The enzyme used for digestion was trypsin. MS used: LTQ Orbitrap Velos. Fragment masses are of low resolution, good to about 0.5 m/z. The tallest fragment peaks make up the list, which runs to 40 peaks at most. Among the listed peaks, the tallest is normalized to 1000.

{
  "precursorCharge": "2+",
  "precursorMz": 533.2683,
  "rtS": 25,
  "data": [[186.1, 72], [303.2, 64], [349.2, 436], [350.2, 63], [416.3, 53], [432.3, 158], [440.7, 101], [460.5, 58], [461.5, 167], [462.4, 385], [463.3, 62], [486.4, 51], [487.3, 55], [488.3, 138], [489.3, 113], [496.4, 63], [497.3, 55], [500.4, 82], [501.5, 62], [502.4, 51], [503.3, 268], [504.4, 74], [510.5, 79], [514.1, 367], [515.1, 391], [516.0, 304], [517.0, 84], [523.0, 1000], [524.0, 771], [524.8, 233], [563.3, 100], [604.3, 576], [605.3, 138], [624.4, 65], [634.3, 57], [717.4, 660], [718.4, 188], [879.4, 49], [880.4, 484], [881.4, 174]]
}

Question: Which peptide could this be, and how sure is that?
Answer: NAYLTAEQR 99%

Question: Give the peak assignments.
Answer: 186.1 b2, 303.2 y2, 349.2 b3, 350.2 b3 isotope, 432.3 y3, 440.7 y7^2, 462.4 b4, 463.3 b4 isotope, 503.3 y4, 504.4 y4 isotope, 563.3 b5, 604.3 y5, 605.3 y5 isotope, 634.3 b6, 717.4 y6, 718.4 y6 isotope, 880.4 y7, 881.4 y7 isotope

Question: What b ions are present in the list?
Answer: b2, b3, b4, b5 and b6.

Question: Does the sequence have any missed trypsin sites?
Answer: No missed sites.

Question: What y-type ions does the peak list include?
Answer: y2, y3, y4, y5, y6 and y7.

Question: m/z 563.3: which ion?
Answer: m/z 563.3 is assigned as b5, that is, the first 5 residues (NAYLT), charge 1+.